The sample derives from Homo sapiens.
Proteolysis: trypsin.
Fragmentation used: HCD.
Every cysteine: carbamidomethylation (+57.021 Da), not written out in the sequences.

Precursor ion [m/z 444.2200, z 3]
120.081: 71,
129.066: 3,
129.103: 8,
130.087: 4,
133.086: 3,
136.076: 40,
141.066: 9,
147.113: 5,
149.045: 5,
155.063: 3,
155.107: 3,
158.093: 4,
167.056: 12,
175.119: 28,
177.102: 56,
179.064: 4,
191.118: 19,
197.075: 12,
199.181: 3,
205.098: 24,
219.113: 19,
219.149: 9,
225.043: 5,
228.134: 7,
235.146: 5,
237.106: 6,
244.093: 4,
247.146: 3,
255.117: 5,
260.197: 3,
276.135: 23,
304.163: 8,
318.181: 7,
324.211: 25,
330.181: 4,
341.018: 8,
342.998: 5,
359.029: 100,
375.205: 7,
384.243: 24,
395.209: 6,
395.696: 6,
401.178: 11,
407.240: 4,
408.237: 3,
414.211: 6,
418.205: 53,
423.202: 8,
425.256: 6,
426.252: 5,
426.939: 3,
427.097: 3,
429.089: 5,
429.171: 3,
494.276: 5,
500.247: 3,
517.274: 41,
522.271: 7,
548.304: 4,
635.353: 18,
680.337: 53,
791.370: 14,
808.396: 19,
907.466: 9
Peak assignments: [(175.119, "y1+ +R"), (304.163, "y2+ +E"), (418.205, "y3+ +N"), (517.274, "y4+ +V"), (680.337, "y5+ +Y"), (808.396, "y6+ +Q"), (907.466, "y7+ +V"), (205.098, "b2+ +GF"), (276.135, "b3+ +A"), (423.202, "b4+ +F"), (522.271, "b5+ +V"), (158.093, "y1-NH3+"), (401.178, "y3-NH3+"), (500.247, "y4-NH3+"), (791.370, "y6-NH3+"), (395.696, "y6-H2O++"), (177.102, "a2+"), (395.209, "a4+"), (494.276, "a5+"), (191.118, "FA-CO internal"), (219.113, "FA internal"), (219.149, "FV-CO internal"), (228.134, "VQ internal"), (244.093, "NE internal"), (247.146, "FV internal"), (318.181, "AFV internal"), (375.205, "FVQ internal"), (120.081, "F immonium"), (136.076, "Y immonium")]
Sequence: GFAFVQYVNER with an M+1 precursor
Posterior probability: 90%
Chemical formula: C62H88N16O17
Theoretical neutral mass: 1328.6513 Da
Bonds covered: 9 of 10